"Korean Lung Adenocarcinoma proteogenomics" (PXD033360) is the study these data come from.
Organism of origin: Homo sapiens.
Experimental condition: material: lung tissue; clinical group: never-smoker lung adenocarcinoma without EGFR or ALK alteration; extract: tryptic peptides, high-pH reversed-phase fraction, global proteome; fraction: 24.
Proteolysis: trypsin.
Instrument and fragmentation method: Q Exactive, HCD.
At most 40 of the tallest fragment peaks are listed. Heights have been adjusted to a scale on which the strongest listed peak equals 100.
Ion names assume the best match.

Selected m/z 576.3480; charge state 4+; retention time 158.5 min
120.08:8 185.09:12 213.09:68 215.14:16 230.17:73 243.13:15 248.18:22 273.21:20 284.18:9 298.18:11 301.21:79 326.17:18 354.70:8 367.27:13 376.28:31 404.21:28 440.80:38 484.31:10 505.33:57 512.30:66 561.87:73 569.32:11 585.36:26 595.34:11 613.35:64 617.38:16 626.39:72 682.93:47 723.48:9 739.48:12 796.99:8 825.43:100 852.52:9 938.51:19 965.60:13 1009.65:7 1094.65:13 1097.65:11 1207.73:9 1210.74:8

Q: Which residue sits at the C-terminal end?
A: Lysine (K)

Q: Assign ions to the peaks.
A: 376.28 -> y1 +K[+229.1629] | 367.27 -> y2++ +K[+229.1629] | 440.80 -> y3++ +F | 1009.65 -> y4 +E | 505.33 -> y4++ | 561.87 -> y5++ +I | 626.39 -> y6++ +E | 682.93 -> y7++ +L | 739.48 -> y8++ +I | 796.99 -> y9++ +D | 301.21 -> b1 +[+229.1629]-A | 512.30 -> b3 +PN | 613.35 -> b4 +T | 825.43 -> b6 +PD | 938.51 -> b7 +I | 617.38 -> y6-H2O++ | 595.34 -> b4-H2O | 273.21 -> a1 | 484.31 -> a3 | 585.36 -> a4 | 185.09 -> int. PD-CO | 213.09 -> int. PD | 215.14 -> int. LE-CO | 243.13 -> int. LE | 326.17 -> int. PDI | 120.08 -> F immonium | 230.17 -> cleaved tag

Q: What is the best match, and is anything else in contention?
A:
* [+229.1629]-APNTPDILEIEFK[+229.1629]K[+229.1629] [0.99]

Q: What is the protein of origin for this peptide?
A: Argininosuccinate synthase (ASS1, P00966), residues 216 to 229.

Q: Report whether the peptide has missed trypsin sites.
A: Missed cleavages: 1; C-terminal to K13.